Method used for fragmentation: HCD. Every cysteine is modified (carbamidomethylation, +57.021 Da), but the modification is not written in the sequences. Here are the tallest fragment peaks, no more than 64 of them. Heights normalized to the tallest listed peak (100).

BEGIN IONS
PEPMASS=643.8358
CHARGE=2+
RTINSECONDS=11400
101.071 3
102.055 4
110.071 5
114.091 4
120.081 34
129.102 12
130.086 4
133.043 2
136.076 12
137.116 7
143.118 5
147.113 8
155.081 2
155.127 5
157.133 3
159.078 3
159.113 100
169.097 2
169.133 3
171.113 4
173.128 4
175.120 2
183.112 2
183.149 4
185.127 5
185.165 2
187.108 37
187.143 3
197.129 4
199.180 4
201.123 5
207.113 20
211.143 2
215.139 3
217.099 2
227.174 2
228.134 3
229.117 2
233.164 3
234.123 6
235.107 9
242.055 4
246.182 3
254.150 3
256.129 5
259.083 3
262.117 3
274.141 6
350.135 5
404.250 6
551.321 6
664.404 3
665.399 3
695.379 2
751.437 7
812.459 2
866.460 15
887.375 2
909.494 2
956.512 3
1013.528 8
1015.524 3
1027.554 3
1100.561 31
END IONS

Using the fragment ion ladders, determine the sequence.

The precursor is at m/z 643.8358, its charge is 2+, and its neutral mass is 1285.657 Da.

y ions: C-terminus first, starting mass water plus a proton (19.018):
y1 147.113: +128.095 = K
y2 246.182: +99.069 = V
y4 404.250: +158.068 = possibly A + S, or G + T (order not shown)
y5 551.321: +147.071 = F
y6 664.404: +113.083 = L/I
y7 751.437: +87.033 = S
y8 866.460: +115.023 = D
y9 1013.528: +147.068 = F
y10 1100.561: +87.033 = S
MH+ - last y ion: 186.10 = possibly S + V (order not shown)

Stepping through the b ions from the N-terminus, beginning from a proton (1.007):
b2 187.108: +186.101 = possibly S + V (order not shown)
b3 274.141: +87.033 = S

Putting the steps together: (186.101 Da)SFDSLF(158.068 Da)VK. This is not a full sequence. Mass does not tell L from I, so L stands for either.

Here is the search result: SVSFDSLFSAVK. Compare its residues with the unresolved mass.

Gap 186.101 -> SV (186.100)
Gap 158.068 -> SA (158.069)
Peptide mass: 1285.655 Da (calculated).

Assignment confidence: near certain, 99%
Assigned peaks:
mz,ion
120.081,F immonium
129.102,y1-H2O
130.086,y1-NH3
143.118,internal AV-CO
147.113,y1
159.078,internal SA
159.113,a2
169.097,b2-H2O
171.113,internal AV
173.128,internal SL-CO
183.112,internal SL-H2O
187.108,b2
201.123,internal SL
207.113,internal SF-CO
217.099,internal SF-H2O
235.107,internal SF
246.182,y2
256.129,b3-H2O
274.141,b3
350.135,internal SFD
404.250,y4
551.321,y5
664.404,y6
751.437,y7
866.460,y8
1013.528,y9
1100.561,y10